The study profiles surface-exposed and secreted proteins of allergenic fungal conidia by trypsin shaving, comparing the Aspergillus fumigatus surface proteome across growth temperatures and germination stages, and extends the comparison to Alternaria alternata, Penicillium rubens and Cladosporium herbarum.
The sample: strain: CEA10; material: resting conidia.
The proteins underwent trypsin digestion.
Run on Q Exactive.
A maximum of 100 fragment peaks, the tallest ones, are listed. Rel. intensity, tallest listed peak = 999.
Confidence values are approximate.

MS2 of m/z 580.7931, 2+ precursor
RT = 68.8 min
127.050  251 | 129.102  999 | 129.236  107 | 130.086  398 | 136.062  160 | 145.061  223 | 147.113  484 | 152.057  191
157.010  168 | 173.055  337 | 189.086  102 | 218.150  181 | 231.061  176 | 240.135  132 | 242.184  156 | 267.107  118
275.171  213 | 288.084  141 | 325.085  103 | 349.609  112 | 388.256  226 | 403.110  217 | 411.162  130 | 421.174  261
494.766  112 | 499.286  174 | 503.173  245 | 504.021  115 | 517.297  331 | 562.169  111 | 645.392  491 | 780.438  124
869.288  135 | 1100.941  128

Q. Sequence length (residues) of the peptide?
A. The peptide has 11 residues.

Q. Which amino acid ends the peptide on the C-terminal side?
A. K = lysine.

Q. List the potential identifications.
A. GDDDLKELGAK
How sure: firm

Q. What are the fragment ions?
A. 129.102 -> y1-H2O; 130.086 -> y1-NH3; 145.061 -> a2; 147.113 -> y1; 173.055 -> b2; 218.150 -> y2; 231.061 -> internal DD; 242.184 -> internal LK; 275.171 -> y3; 288.084 -> b3; 388.256 -> y4; 403.110 -> b4; 494.766 -> y9^2; 499.286 -> y5-H2O; 517.297 -> y5; 645.392 -> y6

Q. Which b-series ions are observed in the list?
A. b2, b3 and b4.

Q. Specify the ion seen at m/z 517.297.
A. m/z 517.297 = y5; the last 5 residues (ELGAK), charge 1+.

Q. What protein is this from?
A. FAD-dependent oxygenase, putative (AFUA_3G00840, Q4WFW0, Aspergillus fumigatus), residues 37 to 47.